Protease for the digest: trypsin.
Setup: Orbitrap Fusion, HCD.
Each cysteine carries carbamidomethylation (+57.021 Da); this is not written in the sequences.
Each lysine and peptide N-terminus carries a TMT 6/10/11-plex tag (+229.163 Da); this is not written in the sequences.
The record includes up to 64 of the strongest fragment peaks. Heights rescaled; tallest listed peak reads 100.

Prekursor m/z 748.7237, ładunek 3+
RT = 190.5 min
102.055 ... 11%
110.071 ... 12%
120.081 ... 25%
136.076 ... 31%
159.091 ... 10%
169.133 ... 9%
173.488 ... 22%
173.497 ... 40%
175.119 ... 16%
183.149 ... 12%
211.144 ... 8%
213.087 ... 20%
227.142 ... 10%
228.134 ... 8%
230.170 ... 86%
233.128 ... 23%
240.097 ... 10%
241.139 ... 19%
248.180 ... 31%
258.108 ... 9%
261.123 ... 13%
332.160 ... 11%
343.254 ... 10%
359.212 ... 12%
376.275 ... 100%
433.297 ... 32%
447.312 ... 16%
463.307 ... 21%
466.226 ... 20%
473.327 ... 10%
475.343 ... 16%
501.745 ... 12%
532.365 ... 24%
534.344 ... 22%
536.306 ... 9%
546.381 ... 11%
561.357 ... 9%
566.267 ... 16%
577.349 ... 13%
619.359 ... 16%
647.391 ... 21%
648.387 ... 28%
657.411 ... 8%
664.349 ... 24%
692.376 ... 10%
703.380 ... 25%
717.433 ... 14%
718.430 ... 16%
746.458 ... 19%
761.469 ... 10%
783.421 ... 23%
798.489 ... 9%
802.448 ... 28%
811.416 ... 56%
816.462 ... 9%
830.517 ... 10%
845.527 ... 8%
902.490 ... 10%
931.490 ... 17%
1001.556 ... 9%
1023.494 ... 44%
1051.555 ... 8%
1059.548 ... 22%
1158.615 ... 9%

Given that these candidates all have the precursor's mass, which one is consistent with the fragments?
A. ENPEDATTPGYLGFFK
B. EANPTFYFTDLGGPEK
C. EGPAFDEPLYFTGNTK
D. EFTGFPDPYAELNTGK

Which one? D, EFTGFPDPYAELNTGK. For the b and y ions, the match counts are 2 for A, 2 for B, 4 for C and 9 for D.

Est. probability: 99%
Marked peaks: 102.055 (E immonium), 120.081 (F immonium), 136.076 (Y immonium), 230.170 (intact tag), 332.160 (PYA internal), 359.212 (b1), 376.275 (y1), 433.297 (y2), 534.344 (y3), 648.387 (y4), 664.349 (b4), 761.469 (y5), 783.421 (a5), 811.416 (b5), 1023.494 (b7)